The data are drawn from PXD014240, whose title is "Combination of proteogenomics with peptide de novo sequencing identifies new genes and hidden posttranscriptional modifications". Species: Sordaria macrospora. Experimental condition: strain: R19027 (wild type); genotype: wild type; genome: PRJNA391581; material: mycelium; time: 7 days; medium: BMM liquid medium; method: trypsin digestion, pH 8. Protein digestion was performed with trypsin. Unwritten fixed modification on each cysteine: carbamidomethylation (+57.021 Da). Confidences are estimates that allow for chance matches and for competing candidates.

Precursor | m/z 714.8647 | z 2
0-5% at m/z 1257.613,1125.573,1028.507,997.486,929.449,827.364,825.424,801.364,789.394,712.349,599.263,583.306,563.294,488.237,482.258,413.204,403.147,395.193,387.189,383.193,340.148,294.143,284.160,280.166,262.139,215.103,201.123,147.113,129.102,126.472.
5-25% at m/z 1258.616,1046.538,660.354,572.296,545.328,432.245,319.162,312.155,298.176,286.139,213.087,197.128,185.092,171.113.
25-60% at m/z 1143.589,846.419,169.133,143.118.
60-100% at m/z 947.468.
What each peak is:
147.113  y1
262.139  y2
319.162  y3
432.245  y4
545.328  y5
660.354  y6
789.394  y7
846.419  y8
947.468  y9
1046.538  y10
1143.589  y11
572.296  y11++
1258.616  y12
171.113  b2
286.139  b3
383.193  b4
482.258  b5
583.306  b6
997.486  b10
129.102  y1-H2O
929.449  y9-H2O
1125.573  y11-H2O
563.294  y11-H2O++
143.118  a2
169.133  internal PV-CO
185.092  internal DP-CO
197.128  internal PV
201.123  internal VT
213.087  internal DP
215.103  internal VD
280.166  internal PVT-H2O
298.176  internal PVT
312.155  internal VDP
387.189  internal VTGE
403.147  internal TGED
413.204  internal DPVT
599.263  internal PVTGED
Putative peptide: AVDPVTGEDILGDK (0.99)
Precursor error: +0.3 ppm
Matched intensity: 95%
Organism: Sordaria macrospora
Residues the ladder does not order: A1-V2